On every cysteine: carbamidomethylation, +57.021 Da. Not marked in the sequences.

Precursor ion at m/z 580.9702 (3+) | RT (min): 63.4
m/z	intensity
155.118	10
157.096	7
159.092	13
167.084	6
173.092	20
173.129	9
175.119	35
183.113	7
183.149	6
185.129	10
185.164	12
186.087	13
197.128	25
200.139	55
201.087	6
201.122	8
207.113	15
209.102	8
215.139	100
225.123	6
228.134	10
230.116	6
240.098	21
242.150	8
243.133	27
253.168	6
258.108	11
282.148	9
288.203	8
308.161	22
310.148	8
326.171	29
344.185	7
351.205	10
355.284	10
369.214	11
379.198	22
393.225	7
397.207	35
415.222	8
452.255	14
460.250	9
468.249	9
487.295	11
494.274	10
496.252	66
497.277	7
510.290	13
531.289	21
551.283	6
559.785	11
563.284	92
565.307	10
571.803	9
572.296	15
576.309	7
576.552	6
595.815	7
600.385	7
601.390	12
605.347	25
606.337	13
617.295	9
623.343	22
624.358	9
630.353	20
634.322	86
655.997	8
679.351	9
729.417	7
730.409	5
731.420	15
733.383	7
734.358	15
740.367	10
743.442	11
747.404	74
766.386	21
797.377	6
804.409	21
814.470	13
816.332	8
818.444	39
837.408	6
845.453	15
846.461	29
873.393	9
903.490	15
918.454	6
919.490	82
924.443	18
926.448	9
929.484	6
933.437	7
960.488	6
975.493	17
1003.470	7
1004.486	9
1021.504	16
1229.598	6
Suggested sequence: AHTLLSPPSASNATFAR
Estimated probability: 90%
Could also be: none in contention
Molecular formula: C76H121N23O24 | Mass error: -3.9 ppm | Bond coverage: 12 of 16 | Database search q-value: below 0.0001 | From protein: DNA polymerase delta subunit 2 (Pold2, A0A9J7EZU6) | Protein's organism: Cricetulus griseus | Measured neutral mass: 1739.889 Da | Residues whose order the peaks leave open: A1-H2, L4-S6, F15-A16
Assigned peaks:
ion	m/z
y(1) +R	175.119
y(3) +FA	393.225
y(4) +T	494.274
y(5) +A	565.307
y(6) +N	679.351
y(7) +S	766.386
y(8) +A	837.408
y(9) +S	924.443
y(10) +P	1021.504
y(11)^2 +P	559.785
b(2) +AH	209.102
b(3) +T	310.148
b(6) +LLS	623.343
y(10)-NH3	1004.486
b(6)-H2O	605.347
Likely co-fragmented peptide: EITALAPSTMK (2+), giving b(2) 243.133, y(3) 379.198, y(5) 563.284, y(6) 634.322, y(7) 747.404, y(8) 818.444, y(9) 919.490

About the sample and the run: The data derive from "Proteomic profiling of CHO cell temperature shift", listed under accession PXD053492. Sampled organism(s): Cricetulus griseus. Sample details: strain: CHO-K1 (monoclonal antibody producing); material: cells; medium: SFM-II; treatment: 37 °C (no shift). For digestion, trypsin was used. Data were collected with HCD fragmentation on Orbitrap Eclipse.